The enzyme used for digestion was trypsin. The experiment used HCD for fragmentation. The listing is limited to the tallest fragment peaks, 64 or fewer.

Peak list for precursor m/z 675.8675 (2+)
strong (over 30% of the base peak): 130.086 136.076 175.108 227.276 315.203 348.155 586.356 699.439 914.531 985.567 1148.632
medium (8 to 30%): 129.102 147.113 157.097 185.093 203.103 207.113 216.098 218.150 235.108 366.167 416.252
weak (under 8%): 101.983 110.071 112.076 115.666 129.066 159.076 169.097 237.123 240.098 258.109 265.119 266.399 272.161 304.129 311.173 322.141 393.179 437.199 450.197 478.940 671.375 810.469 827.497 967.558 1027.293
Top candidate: TTYASQIGLTPAK, probability 0.99
Modifications: none
Chemical formula: C60H99N15O20
Monoisotopic mass: 1349.7191 Da
Precursor error: +1.0 ppm
Neutral mass: 1349.720 Da
Specificity: one end was not made by the enzyme
Interpreted peaks: 129.10 is y1-H2O | 130.09 is y1-NH3 | 136.08 is immonium Y | 147.11 is y1 | 159.08 is int(AS) | 169.10 is int(PA) | 175.11 is a2 | 185.09 is b2-H2O | 203.10 is b2 | 207.11 is int(YA-CO) | 216.10 is int(SQ) | 218.15 is y2 | 235.11 is int(YA) | 237.12 is int(TY-CO) | 265.12 is int(TY) | 272.16 is int(GLT) | 304.13 is int(YAS-H2O) | 315.20 is y3 | 322.14 is int(YAS) | 348.16 is b3-H2O | 366.17 is b3 | 416.25 is y4 | 437.20 is b4 | 450.20 is int(YASQ) | 586.36 is y6 | 699.44 is y7 | 810.47 is y8-NH3 | 827.50 is y8 | 914.53 is y9 | 967.56 is y10-H2O | 985.57 is y10 | 1148.63 is y11